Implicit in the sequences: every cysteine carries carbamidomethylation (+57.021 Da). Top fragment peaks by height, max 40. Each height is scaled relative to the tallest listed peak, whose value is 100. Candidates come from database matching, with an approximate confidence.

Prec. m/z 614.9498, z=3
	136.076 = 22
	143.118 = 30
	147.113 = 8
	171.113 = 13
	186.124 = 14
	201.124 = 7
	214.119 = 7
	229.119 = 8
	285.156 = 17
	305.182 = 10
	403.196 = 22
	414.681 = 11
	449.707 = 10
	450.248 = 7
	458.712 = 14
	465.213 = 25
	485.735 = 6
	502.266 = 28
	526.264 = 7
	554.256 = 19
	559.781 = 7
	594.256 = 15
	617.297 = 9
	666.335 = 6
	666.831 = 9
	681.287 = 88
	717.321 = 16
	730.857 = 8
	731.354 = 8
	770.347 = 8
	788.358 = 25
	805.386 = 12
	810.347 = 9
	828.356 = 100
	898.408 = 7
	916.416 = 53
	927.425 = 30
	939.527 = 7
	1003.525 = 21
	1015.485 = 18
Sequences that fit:
1. TN[Deamidated]SHIYAQVFSECGTK (prob. 95%)
Molecular formula: C79H119N21O28S; Theoretical neutral mass: 1841.8254 Da; Precursor error: +1.2 ppm; Matched intensity: 67%; Cleavages seen: 10 of 15; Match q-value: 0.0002
Annotation:
- y1, 147.113
- y3, 305.182
- y4, 465.213
- y5, 594.256
- y6, 681.287
- y7, 828.356
- y7²⁺, 414.681
- y8, 927.425
- b5, 554.256
- b6, 717.321
- b7, 788.358
- b8, 916.416
- b8²⁺, 458.712
- b9, 1015.485
- y7-H2O, 810.347
- b7-H2O, 770.347
- b8-H2O, 898.408
- b8-H2O²⁺, 449.707
- a5, 526.264
- imm(Y), 136.076

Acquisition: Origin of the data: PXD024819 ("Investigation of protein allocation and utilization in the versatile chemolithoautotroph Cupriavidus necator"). The sample material stems from Cupriavidus necator H16. The peptides result from digestion with trypsin. Instrument used: Q Exactive HF. Fragmentation used: HCD.